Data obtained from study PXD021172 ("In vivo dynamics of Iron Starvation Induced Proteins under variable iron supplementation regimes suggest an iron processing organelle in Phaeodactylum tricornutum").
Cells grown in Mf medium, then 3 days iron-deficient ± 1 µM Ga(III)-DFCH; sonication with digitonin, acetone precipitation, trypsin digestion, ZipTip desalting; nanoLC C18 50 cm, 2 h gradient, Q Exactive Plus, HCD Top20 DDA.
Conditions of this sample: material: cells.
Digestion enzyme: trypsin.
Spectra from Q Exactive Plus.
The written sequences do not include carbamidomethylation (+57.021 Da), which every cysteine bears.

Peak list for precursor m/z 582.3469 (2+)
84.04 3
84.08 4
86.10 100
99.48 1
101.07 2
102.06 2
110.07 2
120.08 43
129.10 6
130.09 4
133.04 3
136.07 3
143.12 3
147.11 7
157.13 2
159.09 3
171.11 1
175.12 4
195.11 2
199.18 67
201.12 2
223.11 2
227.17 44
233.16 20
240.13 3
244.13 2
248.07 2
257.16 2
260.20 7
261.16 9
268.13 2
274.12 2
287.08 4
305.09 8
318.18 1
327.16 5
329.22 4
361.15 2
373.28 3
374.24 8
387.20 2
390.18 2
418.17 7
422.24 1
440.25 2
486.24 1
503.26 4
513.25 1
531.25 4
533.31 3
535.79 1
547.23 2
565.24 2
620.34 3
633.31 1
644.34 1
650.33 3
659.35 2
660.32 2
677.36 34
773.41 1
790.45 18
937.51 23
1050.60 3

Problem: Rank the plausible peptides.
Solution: LLFLGSCILK
Probability correct: 0.99

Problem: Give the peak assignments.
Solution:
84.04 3 none
84.08 4 imm K-NH3
86.10 100 imm L/I
99.48 1 none
101.07 2 none
102.06 2 none
110.07 2 none
120.08 43 imm F
129.10 6 y(1)-H2O
130.09 4 y(1)-NH3
133.04 3 imm C(cam)
136.07 3 none
143.12 3 int. LG-CO
147.11 7 y(1)
157.13 2 none
159.09 3 none
171.11 1 int. LG
175.12 4 none
195.11 2 none
199.18 67 a(2)
201.12 2 none
223.11 2 none
227.17 44 b(2)
233.16 20 int. LF-CO
240.13 3 none
244.13 2 none
248.07 2 int. SC
257.16 2 none
260.20 7 y(2)
261.16 9 int. LF
268.13 2 none
274.12 2 int. CI
287.08 4 int. GSC-H2O
305.09 8 int. GSC
318.18 1 int. FLG
327.16 5 none
329.22 4 none
361.15 2 int. SCI
373.28 3 y(3)
374.24 8 b(3)
387.20 2 int. CIL
390.18 2 none
418.17 7 int. LGSC
422.24 1 none
440.25 2 none
486.24 1 none
503.26 4 none
513.25 1 none
531.25 4 none
533.31 3 y(4)
535.79 1 none
547.23 2 none
565.24 2 none
620.34 3 y(5)
633.31 1 none
644.34 1 none
650.33 3 none
659.35 2 y(6)-H2O
660.32 2 none
677.36 34 y(6)
773.41 1 none
790.45 18 y(7)
937.51 23 y(8)
1050.60 3 y(9)